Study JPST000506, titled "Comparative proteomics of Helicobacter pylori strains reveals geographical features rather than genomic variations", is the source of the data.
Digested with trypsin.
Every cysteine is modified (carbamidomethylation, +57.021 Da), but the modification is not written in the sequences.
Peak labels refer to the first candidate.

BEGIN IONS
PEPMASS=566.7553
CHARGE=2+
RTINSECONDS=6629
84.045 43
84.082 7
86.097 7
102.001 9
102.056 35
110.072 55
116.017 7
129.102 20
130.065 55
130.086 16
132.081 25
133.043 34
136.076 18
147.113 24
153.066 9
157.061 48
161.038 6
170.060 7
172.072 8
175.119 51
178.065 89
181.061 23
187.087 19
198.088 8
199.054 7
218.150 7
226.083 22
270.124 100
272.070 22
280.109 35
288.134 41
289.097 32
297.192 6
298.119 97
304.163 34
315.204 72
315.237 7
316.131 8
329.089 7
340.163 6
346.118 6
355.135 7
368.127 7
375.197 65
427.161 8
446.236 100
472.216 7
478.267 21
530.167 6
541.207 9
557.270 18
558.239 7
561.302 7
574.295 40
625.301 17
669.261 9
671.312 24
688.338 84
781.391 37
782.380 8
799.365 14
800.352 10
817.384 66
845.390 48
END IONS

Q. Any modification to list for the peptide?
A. Modifications to report: none.

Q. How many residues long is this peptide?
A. It contains 9 residues.

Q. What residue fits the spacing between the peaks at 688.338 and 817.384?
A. Measured gap 129.046 versus residue mass 129.043: a match to glutamate (E).

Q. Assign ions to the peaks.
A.
y4 446.236
b2-H2O 298.119
y6 688.338
y7 817.384
y3 375.197
y1 175.119
E-H2O immonium 84.045
a2 288.134
y5 574.295
a1 102.056
y2 304.163
y6-NH3 671.312
y5-NH3 557.270
y7-H2O 799.365
y7-NH3 800.352
b5-H2O 669.261
b4-H2O 541.207
b2 316.131
b3-H2O 427.161
precursor-NH3^2 558.239

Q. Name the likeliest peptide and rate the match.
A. EWENQAAER
Conf.: 99%

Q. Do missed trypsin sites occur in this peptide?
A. There are none.

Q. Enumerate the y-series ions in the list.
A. y1, y2, y3, y4, y5, y6 and y7.

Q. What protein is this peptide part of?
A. TonB-dependent receptor family protein (F7209_00460, A0ABD6HGR4, Helicobacter pylori), residues 184 to 192 (shared; other genes: 23).

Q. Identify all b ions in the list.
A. b2.